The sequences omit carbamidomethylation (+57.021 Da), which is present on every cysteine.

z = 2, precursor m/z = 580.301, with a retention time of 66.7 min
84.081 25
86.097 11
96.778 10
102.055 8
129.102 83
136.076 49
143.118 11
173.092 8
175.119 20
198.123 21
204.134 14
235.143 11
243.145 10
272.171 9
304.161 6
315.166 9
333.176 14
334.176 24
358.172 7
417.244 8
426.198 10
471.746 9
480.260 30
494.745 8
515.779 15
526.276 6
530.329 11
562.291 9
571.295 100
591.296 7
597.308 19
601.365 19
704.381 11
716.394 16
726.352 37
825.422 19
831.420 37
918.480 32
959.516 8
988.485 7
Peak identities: y1 175.119, y2 304.161, y3 417.244, y4 530.329, y5 601.365, y6 716.394, y7 831.420, y8 959.516, y8++ 480.260, y9++ 515.779, y8-NH3++ 471.746, b4-H2O 426.198, a1 102.055, a2 173.092, parent-H2O++ 571.295, internal AKD 315.166, immonium K-NH3 84.081, immonium L/I 86.097
Best match: EAKDDALIER - 99%
Elemental formula: C48H82N14O19
Calculated mass: 1158.5881 Da
Share of listed intensity explained: 46%
Neutral mass: 1158.587 Da
Specificity: one end was not made by the enzyme

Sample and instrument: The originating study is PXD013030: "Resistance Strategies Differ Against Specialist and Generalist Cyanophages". The protein sample was treated with trypsin for digestion. Instrument: Q Exactive, HCD.